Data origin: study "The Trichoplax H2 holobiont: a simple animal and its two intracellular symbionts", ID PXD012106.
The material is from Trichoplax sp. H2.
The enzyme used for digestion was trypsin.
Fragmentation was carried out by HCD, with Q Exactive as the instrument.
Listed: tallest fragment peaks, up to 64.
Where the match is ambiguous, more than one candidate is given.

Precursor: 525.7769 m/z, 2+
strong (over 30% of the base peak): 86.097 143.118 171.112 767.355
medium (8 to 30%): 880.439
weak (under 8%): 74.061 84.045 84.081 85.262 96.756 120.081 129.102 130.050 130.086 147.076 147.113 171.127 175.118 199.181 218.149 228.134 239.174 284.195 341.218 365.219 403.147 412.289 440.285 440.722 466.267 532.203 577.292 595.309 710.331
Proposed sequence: GLLGDETFAK 99%
Modified residues: none | Monoisotopic mass: 1049.5393 Da | Precursor error: -0.1 ppm | Share of listed intensity explained: 93% | Cleavages seen: 8 of 9 | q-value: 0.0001 | From protein: D-3-phosphoglycerate dehydrogenase (TRIADDRAFT_37449, B3RTC6) | Position in protein: 213-222 | Residues the ladder does not order: G1-L2
Matched peaks:
m/z 74.061: immonium T
m/z 84.045: immonium E-H2O
m/z 84.081: immonium K-NH3
m/z 86.097: immonium L/I
m/z 120.081: immonium F
m/z 129.102: y1-H2O
m/z 130.086: y1-NH3
m/z 143.118: a2
m/z 147.113: y1
m/z 171.112: b2
m/z 218.149: y2
m/z 284.195: b3
m/z 341.218: b4
m/z 365.219: y3
m/z 403.147: internal GDET
m/z 440.722: y8^2
m/z 466.267: y4
m/z 577.292: y5-H2O
m/z 595.309: y5
m/z 710.331: y6
m/z 767.355: y7
m/z 880.439: y8